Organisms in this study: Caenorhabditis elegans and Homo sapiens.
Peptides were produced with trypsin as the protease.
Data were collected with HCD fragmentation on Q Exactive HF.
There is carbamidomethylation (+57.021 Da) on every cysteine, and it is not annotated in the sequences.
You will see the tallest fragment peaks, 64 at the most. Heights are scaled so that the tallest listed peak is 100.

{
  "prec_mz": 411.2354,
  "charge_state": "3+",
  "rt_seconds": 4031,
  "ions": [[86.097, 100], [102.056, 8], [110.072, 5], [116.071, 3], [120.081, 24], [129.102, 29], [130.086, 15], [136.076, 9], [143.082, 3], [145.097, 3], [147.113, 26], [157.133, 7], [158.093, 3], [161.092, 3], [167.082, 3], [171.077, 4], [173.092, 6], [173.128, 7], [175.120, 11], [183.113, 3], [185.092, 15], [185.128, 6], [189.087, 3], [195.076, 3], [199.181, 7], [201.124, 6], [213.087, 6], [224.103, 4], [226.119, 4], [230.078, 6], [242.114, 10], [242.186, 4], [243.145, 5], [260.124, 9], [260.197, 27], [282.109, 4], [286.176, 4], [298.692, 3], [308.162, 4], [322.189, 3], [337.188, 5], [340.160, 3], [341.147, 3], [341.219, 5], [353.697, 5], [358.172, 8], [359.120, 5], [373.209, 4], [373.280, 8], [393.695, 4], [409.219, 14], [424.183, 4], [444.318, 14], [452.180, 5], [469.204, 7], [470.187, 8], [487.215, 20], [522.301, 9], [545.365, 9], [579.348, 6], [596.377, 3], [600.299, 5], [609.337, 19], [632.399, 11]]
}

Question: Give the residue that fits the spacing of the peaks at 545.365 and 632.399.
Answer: A difference of 87.034 is observed; it matches serine (S), residue mass 87.032.

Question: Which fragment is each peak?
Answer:
147.11,y1
260.20,y2
373.28,y3
444.32,y4
545.37,y5
632.40,y6
243.15,b2
358.17,b3
487.22,b4
600.30,b5
129.10,y1-H2O
130.09,y1-NH3
242.19,y2-H2O
226.12,b2-NH3
340.16,b3-H2O
341.15,b3-NH3
171.08,b3-NH3^2
469.20,b4-H2O
470.19,b4-NH3
145.10,internal TA-CO
157.13,internal AI-CO
161.09,internal ST-CO
173.09,internal TA
173.13,internal LS-CO
183.11,internal LS-H2O
185.13,internal AI
189.09,internal ST
201.12,internal LS
230.08,internal ND
242.11,internal STA-H2O
260.12,internal STA
286.18,internal TAI
359.12,internal NDE
373.21,internal LSTA
86.10,imm(L/I)
102.06,imm(E)

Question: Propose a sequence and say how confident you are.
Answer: KNDELSTAILK
Confidence: very strong, 99%

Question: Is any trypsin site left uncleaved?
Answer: The peptide has 1, after K1.